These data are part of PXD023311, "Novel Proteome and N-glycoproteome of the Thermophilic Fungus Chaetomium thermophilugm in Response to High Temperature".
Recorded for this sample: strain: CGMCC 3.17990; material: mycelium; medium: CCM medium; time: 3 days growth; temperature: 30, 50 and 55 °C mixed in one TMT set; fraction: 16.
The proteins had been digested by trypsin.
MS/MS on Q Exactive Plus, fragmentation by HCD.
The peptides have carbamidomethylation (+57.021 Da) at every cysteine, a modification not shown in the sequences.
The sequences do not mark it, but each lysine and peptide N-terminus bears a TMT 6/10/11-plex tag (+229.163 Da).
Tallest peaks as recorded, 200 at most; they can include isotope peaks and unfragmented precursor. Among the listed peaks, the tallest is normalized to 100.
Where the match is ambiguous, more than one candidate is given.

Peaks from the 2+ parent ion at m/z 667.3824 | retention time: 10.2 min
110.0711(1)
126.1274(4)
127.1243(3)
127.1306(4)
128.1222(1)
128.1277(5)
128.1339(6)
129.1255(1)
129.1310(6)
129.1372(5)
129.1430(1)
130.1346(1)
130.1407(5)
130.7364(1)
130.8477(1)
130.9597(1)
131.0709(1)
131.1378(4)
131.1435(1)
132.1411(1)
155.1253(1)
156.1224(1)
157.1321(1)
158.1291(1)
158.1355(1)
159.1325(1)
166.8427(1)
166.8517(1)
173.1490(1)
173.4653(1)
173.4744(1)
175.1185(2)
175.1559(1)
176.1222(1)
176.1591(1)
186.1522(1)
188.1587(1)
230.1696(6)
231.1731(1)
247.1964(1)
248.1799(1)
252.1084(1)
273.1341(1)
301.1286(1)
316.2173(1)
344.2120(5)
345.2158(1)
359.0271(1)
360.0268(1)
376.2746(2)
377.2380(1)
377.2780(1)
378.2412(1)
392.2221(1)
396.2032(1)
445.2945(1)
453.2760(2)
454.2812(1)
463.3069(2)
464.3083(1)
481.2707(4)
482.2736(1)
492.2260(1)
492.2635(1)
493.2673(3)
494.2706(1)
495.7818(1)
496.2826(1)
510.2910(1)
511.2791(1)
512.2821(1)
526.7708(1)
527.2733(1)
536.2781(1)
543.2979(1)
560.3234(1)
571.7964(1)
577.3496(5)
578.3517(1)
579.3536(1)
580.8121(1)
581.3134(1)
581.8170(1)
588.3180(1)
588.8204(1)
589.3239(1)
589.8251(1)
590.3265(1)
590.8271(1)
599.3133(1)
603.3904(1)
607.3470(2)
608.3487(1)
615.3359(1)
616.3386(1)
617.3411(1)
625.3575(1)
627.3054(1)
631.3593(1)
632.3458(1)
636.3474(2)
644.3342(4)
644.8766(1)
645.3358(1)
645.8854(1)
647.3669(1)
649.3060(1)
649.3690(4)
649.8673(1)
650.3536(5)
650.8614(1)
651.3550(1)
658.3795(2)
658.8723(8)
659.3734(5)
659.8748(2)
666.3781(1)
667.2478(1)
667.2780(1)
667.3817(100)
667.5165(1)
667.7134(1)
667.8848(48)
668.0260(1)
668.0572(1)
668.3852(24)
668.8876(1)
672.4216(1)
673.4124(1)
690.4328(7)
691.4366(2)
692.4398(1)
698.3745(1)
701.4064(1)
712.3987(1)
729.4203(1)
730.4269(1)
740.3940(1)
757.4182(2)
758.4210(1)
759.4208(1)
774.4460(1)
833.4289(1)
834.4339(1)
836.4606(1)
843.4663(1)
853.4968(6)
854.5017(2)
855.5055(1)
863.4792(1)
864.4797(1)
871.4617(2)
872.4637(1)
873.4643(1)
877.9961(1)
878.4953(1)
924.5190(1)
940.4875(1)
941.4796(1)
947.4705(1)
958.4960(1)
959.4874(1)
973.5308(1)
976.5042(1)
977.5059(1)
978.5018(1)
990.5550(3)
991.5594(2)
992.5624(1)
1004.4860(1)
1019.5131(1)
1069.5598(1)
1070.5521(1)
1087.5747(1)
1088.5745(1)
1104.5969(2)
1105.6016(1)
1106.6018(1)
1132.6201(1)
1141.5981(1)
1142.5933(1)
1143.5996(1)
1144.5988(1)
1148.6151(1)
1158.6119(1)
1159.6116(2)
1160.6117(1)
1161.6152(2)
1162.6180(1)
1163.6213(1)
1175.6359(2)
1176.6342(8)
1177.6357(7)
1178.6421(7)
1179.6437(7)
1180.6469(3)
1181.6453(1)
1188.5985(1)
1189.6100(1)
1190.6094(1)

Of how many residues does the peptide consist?
Residue count: 7.

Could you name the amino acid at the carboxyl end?
K (lysine).

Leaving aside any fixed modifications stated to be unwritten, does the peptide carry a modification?
No.

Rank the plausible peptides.
1) NHYLNSK (99%)

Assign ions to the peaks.
110.0711 -> immonium H; 126.1274 -> tag reporter; 127.1243 -> tag reporter; 127.1306 -> tag reporter; 128.1222 -> tag reporter; 128.1277 -> tag reporter; 128.1339 -> tag reporter; 129.1255 -> tag reporter; 129.1310 -> tag reporter; 129.1372 -> tag reporter; 129.1430 -> tag reporter; 130.1346 -> tag reporter; 130.1407 -> tag reporter; 131.1378 -> tag reporter; 131.1435 -> tag reporter; 132.1411 -> tag reporter M+1; 230.1696 -> tag ion; 231.1731 -> tag ion M+1; 273.1341 -> internal HY-CO; 301.1286 -> internal HY; 316.2173 -> a1+; 344.2120 -> b1+; 345.2158 -> b1+ M+1; 376.2746 -> y1+; 377.2780 -> y1+ M+1; 445.2945 -> y2-H2O+; 453.2760 -> a2+; 454.2812 -> a2+ M+1; 463.3069 -> y2+; 464.3083 -> y2+ M+1; 481.2707 -> b2+; 482.2736 -> b2+ M+1; 495.7818 -> y6++; 496.2826 -> y6++ M+1; 560.3234 -> y3-NH3+; 577.3496 -> y3+; 578.3517 -> y3+ M+1; 579.3536 -> y3+ M+2; 616.3386 -> a3+; 617.3411 -> a3+ M+1; 627.3054 -> b3-NH3+; 644.3342 -> b3+; 645.3358 -> b3+ M+1; 658.3795 -> precursor-H2O++; 658.8723 -> precursor-NH3++; 659.3734 -> precursor-NH3++ M+1; 659.8748 -> precursor-NH3++ M+2; 667.3817 -> precursor++; 667.8848 -> precursor++ M+1; 668.3852 -> precursor++ M+2; 668.8876 -> precursor++ M+3; 672.4216 -> y4-H2O+; 673.4124 -> y4-NH3+; 690.4328 -> y4+; 691.4366 -> y4+ M+1; 692.4398 -> y4+ M+2; 729.4203 -> a4+; 730.4269 -> a4+ M+1; 740.3940 -> b4-NH3+; 757.4182 -> b4+; 758.4210 -> b4+ M+1; 759.4208 -> b4+ M+2; 843.4663 -> a5+; 853.4968 -> y5+; 854.5017 -> y5+ M+1; 855.5055 -> y5+ M+2; 871.4617 -> b5+; 872.4637 -> b5+ M+1; 873.4643 -> b5+ M+2; 940.4875 -> b6-H2O+; 958.4960 -> b6+; 973.5308 -> y6-NH3+; 990.5550 -> y6+; 991.5594 -> y6+ M+1; 992.5624 -> y6+ M+2